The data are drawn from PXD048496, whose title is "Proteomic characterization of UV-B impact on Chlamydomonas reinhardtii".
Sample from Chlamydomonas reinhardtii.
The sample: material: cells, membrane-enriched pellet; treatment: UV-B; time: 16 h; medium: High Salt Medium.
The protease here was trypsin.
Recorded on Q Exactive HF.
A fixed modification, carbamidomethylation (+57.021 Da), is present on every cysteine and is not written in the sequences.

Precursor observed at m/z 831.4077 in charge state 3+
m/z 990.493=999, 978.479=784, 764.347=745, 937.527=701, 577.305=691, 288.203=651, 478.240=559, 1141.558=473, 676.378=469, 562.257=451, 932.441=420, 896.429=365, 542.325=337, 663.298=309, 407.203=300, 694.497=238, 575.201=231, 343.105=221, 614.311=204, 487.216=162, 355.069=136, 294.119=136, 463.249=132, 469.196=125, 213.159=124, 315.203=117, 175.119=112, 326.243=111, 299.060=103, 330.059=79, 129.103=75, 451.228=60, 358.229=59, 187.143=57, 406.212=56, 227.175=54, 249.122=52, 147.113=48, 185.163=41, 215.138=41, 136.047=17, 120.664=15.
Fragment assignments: y1 175.12, internal TL-CO 187.14, internal TL 215.14, internal TF 249.12, b2 294.12, b3 407.20, b4 478.24, y5 562.26, b5 577.31, y6 663.30, b6 676.38, y7 764.35, y9 978.48, y10 1141.56
Assignment: (+27.99)-HQLAVVAANNGTFYTLTTGSNER (strong)
Mods: formylation on the N-terminus
Calculated monoisotopic mass: 2491.2092 Da
Precursor error: -3.2 ppm
Matched intensity: 47%
Cleavages seen: 11 of 22
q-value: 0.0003
Precursor neutral mass: 2491.201 Da
Residues the ladder does not order: H1-Q2, A7-F13, T15-L16, G19-E22